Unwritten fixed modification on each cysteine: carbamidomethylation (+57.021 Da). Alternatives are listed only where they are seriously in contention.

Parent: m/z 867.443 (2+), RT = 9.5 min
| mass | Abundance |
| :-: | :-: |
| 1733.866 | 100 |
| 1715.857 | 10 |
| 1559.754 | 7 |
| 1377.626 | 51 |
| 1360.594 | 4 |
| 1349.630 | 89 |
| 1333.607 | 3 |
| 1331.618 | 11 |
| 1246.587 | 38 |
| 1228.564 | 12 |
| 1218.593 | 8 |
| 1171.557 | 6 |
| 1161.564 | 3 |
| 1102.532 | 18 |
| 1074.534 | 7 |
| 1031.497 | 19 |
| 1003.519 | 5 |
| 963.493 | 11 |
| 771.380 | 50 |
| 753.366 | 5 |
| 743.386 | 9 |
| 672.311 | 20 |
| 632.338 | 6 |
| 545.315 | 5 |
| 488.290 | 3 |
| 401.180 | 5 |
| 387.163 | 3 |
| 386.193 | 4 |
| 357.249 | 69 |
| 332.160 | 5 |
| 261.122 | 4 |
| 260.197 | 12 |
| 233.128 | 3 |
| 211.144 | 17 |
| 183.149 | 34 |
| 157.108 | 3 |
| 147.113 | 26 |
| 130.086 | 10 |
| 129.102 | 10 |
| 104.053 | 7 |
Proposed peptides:
#1 RPMASEVPYASGMPIK, 0.99
Modifications: none; Molecular formula: C76H124N20O22S2; Share of listed intensity explained: 92%; Bonds covered: 9 of 15; Measured neutral mass: 1732.871 Da
Peak labels: imm. M = 104.05, y1-H2O+ = 129.10, y1-NH3+ = 130.09, y1+ = 147.11, int PI-CO = 183.15, int PI = 211.14, int PY-CO = 233.13, y2+ = 260.20, int PY = 261.12, int PYA = 332.16, y3+ = 357.25, y4+ = 488.29, y5+ = 545.32, y6+ = 632.34, b6+ = 672.31, a7+ = 743.39, b7-H2O+ = 753.37, b7+ = 771.38, y9+ = 963.49, b9+ = 1031.50, a10+ = 1074.53, b10+ = 1102.53, b11-H2O+ = 1171.56, a12+ = 1218.59, b12+ = 1246.59, a13+ = 1349.63, b13-NH3+ = 1360.59, b13+ = 1377.63, y15-H2O+ = 1559.75, precursor+ = 1733.87

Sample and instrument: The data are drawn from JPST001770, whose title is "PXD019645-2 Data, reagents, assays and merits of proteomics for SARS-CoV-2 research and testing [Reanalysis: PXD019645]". Digestion protease: trypsin. Acquisition instrument: Orbitrap Fusion Lumos.